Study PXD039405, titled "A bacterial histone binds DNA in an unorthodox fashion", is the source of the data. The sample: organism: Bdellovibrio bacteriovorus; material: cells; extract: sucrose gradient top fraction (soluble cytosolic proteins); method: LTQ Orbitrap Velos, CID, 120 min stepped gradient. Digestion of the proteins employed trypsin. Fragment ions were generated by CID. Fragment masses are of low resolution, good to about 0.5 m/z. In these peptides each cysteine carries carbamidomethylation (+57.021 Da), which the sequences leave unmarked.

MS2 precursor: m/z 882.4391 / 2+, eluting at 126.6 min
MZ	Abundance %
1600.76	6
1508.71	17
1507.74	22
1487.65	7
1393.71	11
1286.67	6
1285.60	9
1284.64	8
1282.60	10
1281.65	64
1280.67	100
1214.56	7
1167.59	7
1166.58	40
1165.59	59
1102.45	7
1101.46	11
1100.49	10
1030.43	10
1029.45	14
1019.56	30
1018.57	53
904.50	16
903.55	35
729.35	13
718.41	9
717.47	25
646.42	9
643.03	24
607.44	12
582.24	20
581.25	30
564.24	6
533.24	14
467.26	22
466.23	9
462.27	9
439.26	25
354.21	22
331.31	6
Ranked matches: {"QQNIDFDADALAMALK": "confident, 99%"}
Formula: C76H122N20O26S; Theoretical neutral mass: 1762.8560 Da; Precursor mass error: +4.3 ppm; Intensity explained: 85%; Protein match: Peptidyl-prolyl cis-trans isomerase (B9G79_06445, A0A1Z3N6W7); Location: 47-62; Organism: Bdellovibrio bacteriovorus; Neutral mass: 1762.864 Da
Peaks accounted for: 331.31 y3, 462.27 y4, 533.24 y5, 646.42 y6, 717.47 y7, 903.55 y9, 1018.57 y10, 1165.59 y11, 1280.67 y12, 1393.71 y13, 1507.74 y14, 354.21 b3-NH3, 466.23 b4-H2O, 467.26 b4-NH3, 581.25 b5-H2O, 729.35 b6-NH3, 1029.45 b9-H2O, 1100.49 b10-H2O, 1101.46 b10-NH3, 1214.56 b11-NH3, 1284.64 b12-H2O, 1285.60 b12-NH3, 1487.65 b14-NH3, 1600.76 b15-NH3, 904.50 y9 13C, 1019.56 y10 13C, 1102.45 b10-NH3 13C, 1166.58 y11 13C, 1281.65 y12 13C, 1286.67 b12-NH3 13C, 1508.71 y14 13C